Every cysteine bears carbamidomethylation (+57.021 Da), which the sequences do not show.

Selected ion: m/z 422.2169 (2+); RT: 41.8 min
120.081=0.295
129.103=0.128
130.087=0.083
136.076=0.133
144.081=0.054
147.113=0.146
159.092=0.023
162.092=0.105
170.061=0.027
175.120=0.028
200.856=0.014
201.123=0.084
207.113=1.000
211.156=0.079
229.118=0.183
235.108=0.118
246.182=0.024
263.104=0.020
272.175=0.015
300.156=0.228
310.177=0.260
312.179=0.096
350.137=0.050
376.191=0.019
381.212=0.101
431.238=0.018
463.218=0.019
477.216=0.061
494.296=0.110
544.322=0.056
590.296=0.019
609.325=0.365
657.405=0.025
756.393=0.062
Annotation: y(1) +K at 147.11, y(2) +Y at 310.18, y(3) +A at 381.21, y(4) +L at 494.30, y(5) +D at 609.33, y(6) +F at 756.39, b(2) +SF at 235.11, b(3) +D at 350.14, b(4) +L at 463.22, y(1)-H2O at 129.10, y(1)-NH3 at 130.09, a(2) at 207.11, internal DL-CO at 201.12, internal DL at 229.12, internal FD at 263.10, internal DLA at 300.16, immonium F at 120.08, immonium Y at 136.08
Interpretation: SFDLAYK (99%)
Molecular formula: C40H58N8O12
Matched intensity: 84%
Bond coverage: 6 of 6
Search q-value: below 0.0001
Source protein: DUF3108 domain-containing protein (BruAb1_1991, Q57AP1)
Residues: 103-109
Observed mass: 842.419 Da
Residues the ladder does not order: none

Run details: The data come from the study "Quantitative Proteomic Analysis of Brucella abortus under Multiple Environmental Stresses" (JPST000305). Derived from Brucella abortus. Experimental condition: strain: 104-M; material: cells. Protease: trypsin. Instrument: Q Exactive.